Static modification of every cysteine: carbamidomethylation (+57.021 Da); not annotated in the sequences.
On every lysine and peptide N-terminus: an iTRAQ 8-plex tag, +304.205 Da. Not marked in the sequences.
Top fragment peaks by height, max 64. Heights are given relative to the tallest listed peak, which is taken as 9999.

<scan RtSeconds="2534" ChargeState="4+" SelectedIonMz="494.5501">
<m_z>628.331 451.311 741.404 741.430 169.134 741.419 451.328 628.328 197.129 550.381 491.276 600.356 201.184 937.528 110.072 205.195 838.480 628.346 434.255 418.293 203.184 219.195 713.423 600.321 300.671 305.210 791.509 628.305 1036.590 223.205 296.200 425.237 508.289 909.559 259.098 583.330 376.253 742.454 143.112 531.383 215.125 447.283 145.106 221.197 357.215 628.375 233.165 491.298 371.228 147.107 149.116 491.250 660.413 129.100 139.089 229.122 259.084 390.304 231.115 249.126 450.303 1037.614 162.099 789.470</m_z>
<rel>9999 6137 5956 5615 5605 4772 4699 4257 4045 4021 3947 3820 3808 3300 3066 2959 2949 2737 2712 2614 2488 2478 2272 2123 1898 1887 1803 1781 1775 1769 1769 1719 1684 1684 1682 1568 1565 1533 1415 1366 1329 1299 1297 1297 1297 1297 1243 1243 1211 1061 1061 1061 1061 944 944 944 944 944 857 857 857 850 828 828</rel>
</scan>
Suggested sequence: EGHLPVVEFLVK, probability 0.99
Modified residues: only the fixed ones; Precursor mass error: -2.6 ppm; Protein: Cyclin dependent kinase inhibitor 2C (CDKN2C, A0ABI7Z6E1); Protein positions: 113-124; Protein's organism: Felis catus
Labelled peaks: 451.311 is y1 | 550.381 is y2 | 434.255 is b1 | 491.276 is b2 | 628.331 is b3 | 741.419 is b4 | 838.480 is b5 | 937.528 is b6 | 1036.590 is b7 | 583.330 is b8++ | 713.423 is a4 | 425.237 is internal PVVE | 110.072 is Imm-H | 305.210 is tag ion

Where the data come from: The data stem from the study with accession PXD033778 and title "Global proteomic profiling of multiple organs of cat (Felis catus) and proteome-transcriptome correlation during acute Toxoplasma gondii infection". The sample under study is from Felis catus. Conditions of this sample: time: 7 days post-infection. The digest was prepared with trypsin. What were the spectra measured on? TripleTOF 5600.